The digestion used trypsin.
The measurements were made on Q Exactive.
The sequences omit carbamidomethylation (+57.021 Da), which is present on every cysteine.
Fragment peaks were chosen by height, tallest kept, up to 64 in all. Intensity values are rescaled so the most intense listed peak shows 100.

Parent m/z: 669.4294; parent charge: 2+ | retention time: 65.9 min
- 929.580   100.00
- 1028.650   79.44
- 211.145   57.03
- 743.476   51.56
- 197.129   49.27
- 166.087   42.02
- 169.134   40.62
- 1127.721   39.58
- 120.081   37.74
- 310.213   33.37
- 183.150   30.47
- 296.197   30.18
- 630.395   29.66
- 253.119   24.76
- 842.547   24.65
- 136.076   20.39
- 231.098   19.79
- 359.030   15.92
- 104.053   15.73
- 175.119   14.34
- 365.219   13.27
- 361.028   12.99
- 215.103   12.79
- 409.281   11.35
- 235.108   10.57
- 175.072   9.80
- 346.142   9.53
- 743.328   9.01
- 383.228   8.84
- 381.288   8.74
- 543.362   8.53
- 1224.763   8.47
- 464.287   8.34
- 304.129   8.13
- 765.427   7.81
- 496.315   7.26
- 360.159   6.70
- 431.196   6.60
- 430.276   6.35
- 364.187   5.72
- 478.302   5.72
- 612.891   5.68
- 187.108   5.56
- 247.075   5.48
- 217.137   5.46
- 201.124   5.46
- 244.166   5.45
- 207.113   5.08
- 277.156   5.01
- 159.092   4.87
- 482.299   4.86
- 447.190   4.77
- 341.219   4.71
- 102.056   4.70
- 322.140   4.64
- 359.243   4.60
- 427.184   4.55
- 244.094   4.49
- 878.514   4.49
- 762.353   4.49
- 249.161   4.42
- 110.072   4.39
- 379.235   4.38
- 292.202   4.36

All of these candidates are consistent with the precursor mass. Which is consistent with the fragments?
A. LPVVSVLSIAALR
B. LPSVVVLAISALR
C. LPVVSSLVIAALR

The answer is LPVVSVLSIAALR, option A. b and y ions matched in the spectrum: 16 for A, 10 for B and 14 for C.

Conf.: 99%
Matched peaks: 169.134 internal PV-CO, 175.119 y1, 183.150 a2, 187.108 internal VS, 197.129 internal PV, 201.124 internal LS, 211.145 b2, 292.202 b3-H2O, 296.197 internal PVV, 310.213 b3, 359.243 y3, 381.288 a4, 383.228 internal PVVS, 409.281 b4, 430.276 y4, 478.302 b5-H2O, 482.299 internal PVVSV, 496.315 b5, 543.362 y5, 612.891 y12^2, 630.395 y6, 743.476 y7, 842.547 y8, 929.580 y9, 1028.650 y10, 1127.721 y11, 1224.763 y12